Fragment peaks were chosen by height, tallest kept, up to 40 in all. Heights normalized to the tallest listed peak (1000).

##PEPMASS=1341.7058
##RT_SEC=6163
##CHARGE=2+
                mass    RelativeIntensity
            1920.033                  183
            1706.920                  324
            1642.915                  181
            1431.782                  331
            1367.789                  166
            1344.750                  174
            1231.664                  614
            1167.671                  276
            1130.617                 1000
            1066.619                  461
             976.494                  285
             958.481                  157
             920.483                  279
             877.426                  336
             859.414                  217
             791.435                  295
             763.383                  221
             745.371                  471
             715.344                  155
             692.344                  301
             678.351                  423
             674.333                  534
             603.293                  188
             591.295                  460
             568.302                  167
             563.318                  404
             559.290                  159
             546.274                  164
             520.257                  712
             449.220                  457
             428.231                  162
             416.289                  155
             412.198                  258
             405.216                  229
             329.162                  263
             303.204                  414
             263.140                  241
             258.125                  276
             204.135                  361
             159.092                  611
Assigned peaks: y10 1130.617, b4 520.257, y11 1231.664, immonium W 159.092, b6-H2O 674.333, b7-H2O 745.371, y10-CH4SO 1066.619, b5 591.295, b3 449.220, y6 678.351, y3 303.204, y2 204.135, b9 877.426, y13 1431.782, y15 1706.920, b6 692.344, y7 791.435, b10 976.494, y8 920.483, y11-CH4SO 1167.671, WA internal 258.125, WAA internal 329.162, b2 263.140, b7 763.383, b9-H2O 859.414, y18 1920.033, y15-CH4SO 1642.915, y12 1344.750, PIEID internal 568.302, y13-CH4SO 1367.789, VWAA internal 428.231, b10-H2O 958.481, y4 416.289
Ranked matches:
1) YVWAATAGGVFQSITPIEIDM(ox)IVGK [confident]
Mods: oxidation on M21
Molecular formula: C124H192N28O36S
Precursor mass error: +7.3 ppm
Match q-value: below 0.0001
From protein: Profilin-2 (PFN2, P35080)
Position in protein: 30-54
Taxon: Homo sapiens
Residues the ladder does not order: Y1-V2, F11-Q12, P16-I17, D20-M21, G24-K25

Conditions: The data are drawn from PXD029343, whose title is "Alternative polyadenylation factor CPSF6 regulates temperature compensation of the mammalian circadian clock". Source organism: Homo sapiens. Sample conditions: strain: U-2 OS; material: cells. Enzyme: trypsin. Measured on Q Exactive HF (HCD).